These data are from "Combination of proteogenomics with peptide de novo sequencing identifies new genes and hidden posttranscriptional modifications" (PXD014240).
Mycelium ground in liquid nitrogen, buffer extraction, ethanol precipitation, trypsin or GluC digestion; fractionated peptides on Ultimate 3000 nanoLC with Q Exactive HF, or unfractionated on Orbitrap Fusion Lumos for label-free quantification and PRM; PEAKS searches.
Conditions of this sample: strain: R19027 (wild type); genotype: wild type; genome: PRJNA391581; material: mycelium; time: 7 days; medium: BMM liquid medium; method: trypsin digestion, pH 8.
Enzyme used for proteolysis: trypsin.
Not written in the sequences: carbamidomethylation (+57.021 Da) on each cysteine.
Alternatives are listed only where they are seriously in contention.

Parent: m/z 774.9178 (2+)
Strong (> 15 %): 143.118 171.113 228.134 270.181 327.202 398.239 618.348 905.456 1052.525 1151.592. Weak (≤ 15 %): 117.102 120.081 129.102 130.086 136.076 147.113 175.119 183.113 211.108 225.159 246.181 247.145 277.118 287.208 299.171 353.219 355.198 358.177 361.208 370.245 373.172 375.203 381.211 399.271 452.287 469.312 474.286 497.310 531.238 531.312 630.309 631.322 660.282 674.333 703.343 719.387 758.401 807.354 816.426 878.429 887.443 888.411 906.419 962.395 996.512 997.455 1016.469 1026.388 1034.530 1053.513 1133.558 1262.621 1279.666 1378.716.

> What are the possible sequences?
AVVQVFEGTSGIDVK (0.99)

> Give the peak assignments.
m/z 120.081: F immonium
m/z 129.102: y1-H2O
m/z 130.086: y1-NH3
m/z 143.118: a2
m/z 147.113: y1
m/z 171.113: b2
m/z 228.134: VQ internal
m/z 246.181: y2
m/z 247.145: VF internal
m/z 270.181: b3
m/z 277.118: FE internal
m/z 327.202: VVQ internal
m/z 361.208: y3
m/z 370.245: a4
m/z 373.172: SGID internal
m/z 375.203: QVF internal
m/z 381.211: b4-NH3
m/z 398.239: b4
m/z 469.312: a5
m/z 497.310: b5
m/z 531.312: y5
m/z 618.348: y6
m/z 631.322: y12-H2O^2+
m/z 719.387: y7
m/z 758.401: y8-H2O
m/z 887.443: y9-H2O
m/z 905.456: y9
m/z 1052.525: y10
m/z 1151.592: y11
m/z 1262.621: y12-NH3
m/z 1378.716: y13